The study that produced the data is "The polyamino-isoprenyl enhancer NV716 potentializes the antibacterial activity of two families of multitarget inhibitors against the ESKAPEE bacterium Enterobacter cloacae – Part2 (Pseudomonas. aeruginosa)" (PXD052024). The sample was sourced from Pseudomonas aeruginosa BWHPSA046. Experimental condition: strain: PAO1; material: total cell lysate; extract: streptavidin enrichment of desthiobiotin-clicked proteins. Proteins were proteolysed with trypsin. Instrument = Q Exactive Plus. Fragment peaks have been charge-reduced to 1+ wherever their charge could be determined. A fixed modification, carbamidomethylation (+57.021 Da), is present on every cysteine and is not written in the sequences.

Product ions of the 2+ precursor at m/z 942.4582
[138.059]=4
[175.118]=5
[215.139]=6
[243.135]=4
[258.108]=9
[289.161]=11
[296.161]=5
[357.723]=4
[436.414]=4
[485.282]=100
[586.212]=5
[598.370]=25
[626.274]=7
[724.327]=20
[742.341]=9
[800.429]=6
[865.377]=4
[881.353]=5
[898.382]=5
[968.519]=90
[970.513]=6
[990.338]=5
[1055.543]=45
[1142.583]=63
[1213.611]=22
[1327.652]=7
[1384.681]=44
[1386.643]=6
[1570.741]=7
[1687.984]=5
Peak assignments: 175.118 [y1 +R]; 289.161 [y3 +GG]; 485.282 [y5 +PV]; 598.370 [y6 +I]; 800.429 [y8 +SD]; 968.519 [y10 +PA]; 1055.543 [y11 +S]; 1142.583 [y12 +S]; 1213.611 [y13 +A]; 1327.652 [y14 +N]; 1384.681 [y15 +G]; 1570.741 [y17 +GE]; 243.135 [b2 +EL]; 742.341 [b8]; 296.161 [b3-H2O]; 724.327 [b8-H2O]; 898.382 [b10-H2O]; 215.139 [a2]; 258.108 [internal-AGE]
Candidate: ELAGEGNASSPASDIPVGGR - 99%
Modifications: none
Formula: C77H126N24O31
Precursor error: -0.1 ppm
Explained intensity: 90%
Cleavages seen: 13 of 19
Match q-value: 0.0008
From protein: C4-dicarboxylate transport protein 2 (dctA2, Q9I4F5)
Taxon: Pseudomonas aeruginosa
Stretches of unproven order: E1-L2, G4-E5, P11-A12, S13-D14, P16-V17